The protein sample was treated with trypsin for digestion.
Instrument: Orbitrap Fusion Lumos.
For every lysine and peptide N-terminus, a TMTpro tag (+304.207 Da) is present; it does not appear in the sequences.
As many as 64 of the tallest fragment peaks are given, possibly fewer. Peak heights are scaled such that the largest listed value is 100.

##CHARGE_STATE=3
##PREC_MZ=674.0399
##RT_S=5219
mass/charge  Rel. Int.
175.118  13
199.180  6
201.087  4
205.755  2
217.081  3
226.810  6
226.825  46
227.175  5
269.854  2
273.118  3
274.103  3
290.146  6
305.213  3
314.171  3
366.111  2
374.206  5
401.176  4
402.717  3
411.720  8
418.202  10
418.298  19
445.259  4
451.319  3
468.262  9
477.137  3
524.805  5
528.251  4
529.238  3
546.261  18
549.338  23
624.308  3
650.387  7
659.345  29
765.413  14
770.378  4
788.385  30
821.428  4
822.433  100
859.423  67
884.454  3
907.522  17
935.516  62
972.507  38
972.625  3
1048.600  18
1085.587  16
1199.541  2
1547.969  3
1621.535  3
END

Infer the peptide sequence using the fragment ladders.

Converting the precursor at m/z 674.0399 (3+) to neutral mass gives 2019.098 Da.

Beginning at water plus a proton (19.018), read the y ions from the C-terminus:
y1 175.118: +156.100 = R
y2 290.146: +115.028 = D
y3 418.202: +128.056 = Q
y4 546.261: +128.059 = Q
y5 659.345: +113.084 = L/I
y6 788.385: +129.040 = E
y7 859.423: +71.038 = A
y8 972.507: +113.084 = L/I
y9 1085.587: +113.080 = L/I
From the last y ion up to MH+: 934.52 = an unresolved gap

The b-ion series, read from the N-terminus, with a start of 1.007 (one proton):
b1 418.298: +417.291 = L/I with the terminal +304.21
b2 549.338: +131.040 = M
b3 650.387: +101.049 = T
b4 765.413: +115.026 = D
b5 822.433: +57.020 = G
b6 935.516: +113.083 = L/I
b7 1048.600: +113.084 = L/I

Match: LMTDGILLAEIQQDR, calculated mass 2019.100 Da. The masses do not tell L from I, so that choice is not read from the ladders.

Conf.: very strong
Annotated peaks:
175.118: y1
199.180: internal IL-CO
201.087: internal AE
217.081: internal TD
227.175: internal IL
273.118: y2-NH3
274.103: internal TDG
290.146: y2
305.213: cleaved tag
314.171: internal LAE
401.176: y3-NH3
418.202: y3
418.298: b1
528.251: y4-H2O
529.238: y4-NH3
546.261: y4
549.338: b2
650.387: b3
659.345: y5
765.413: b4
770.378: y6-H2O
788.385: y6
822.433: b5
859.423: y7
907.522: a6
935.516: b6
972.507: y8
1048.600: b7
1085.587: y9